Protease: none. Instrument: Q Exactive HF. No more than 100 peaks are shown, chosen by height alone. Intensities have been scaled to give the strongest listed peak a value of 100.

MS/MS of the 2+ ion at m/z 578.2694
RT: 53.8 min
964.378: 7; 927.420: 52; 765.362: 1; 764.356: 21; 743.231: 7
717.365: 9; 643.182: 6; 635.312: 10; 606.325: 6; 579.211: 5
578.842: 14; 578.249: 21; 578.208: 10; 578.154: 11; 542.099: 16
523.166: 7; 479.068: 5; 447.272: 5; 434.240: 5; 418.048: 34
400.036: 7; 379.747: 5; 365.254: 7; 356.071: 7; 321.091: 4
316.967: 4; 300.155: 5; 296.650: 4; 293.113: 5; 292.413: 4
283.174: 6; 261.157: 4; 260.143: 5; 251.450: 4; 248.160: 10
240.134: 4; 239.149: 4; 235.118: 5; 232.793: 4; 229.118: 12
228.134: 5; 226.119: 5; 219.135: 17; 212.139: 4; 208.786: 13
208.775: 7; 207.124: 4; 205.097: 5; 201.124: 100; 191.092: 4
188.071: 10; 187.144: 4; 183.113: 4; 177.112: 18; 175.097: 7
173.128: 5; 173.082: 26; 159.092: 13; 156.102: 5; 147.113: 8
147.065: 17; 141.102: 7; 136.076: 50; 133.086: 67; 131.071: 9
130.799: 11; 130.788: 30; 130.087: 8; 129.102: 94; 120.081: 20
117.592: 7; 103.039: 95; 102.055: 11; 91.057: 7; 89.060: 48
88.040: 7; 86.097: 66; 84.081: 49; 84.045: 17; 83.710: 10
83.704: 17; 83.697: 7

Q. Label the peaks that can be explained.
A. 84.045: E-H2O immonium; 84.081: K-NH3 immonium; 86.097: L/I immonium; 88.040: a1; 102.055: E immonium; 129.102: y1-H2O; 130.087: y1-NH3; 136.076: Y immonium; 147.113: y1; 159.092: W immonium; 201.124: a2; 229.118: b2; 248.160: y2; 434.240: y3; 635.312: y5; 764.356: y6; 765.362: y6 isotope; 927.420: y7

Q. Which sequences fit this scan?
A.
#1 DIYENSWTK [very strong, 99%]

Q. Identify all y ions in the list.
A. y1, y2, y3, y5, y6 and y7.